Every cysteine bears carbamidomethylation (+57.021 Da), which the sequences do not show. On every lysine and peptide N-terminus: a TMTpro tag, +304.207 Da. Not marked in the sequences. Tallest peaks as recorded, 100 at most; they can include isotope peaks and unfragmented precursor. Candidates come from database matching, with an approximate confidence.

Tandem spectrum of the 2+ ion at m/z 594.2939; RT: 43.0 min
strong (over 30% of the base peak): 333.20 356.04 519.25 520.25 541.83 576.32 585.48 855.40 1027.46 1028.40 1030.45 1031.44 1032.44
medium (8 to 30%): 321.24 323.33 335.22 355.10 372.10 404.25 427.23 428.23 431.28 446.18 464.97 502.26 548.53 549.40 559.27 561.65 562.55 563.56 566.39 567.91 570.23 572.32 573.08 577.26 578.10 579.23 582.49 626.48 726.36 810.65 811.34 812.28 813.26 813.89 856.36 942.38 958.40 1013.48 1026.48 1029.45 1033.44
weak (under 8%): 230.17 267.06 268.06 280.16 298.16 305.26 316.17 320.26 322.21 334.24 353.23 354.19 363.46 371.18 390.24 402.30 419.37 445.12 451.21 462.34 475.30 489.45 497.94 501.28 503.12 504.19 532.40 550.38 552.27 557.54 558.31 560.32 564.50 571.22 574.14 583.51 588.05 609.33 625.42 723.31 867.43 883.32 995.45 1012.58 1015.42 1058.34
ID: CNFESAR, high, 99%
Mods: only the fixed ones; Chemical formula: C43[13C]7H79N13[15N]2O16S; Theoretical neutral mass: 1186.5725 Da; Mass error: +0.6 ppm; Matched intensity: 18%; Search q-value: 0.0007; From protein: ATPase family gene 2 protein homolog A (AFG2A, Q8NB90); Organism: Homo sapiens; Neutral mass: 1186.573 Da
Peak identities:
mz,ion
585.48,prec-18^2
855.40,b4
333.20,y3
579.23,b2
1013.48,b6
726.36,b3
942.38,b5
856.36,b4 iso1
723.31,y6
445.12,y4-17
995.45,b6-18
462.34,y4
316.17,y3-17
609.33,y5

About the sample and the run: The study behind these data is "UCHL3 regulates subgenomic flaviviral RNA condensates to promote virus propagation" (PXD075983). Sample species: Homo sapiens. Peptides were generated by digestion with trypsin. Instrument and fragmentation method: Q Exactive HF, CID. Fragment m/z values are accurate only to about 0.5.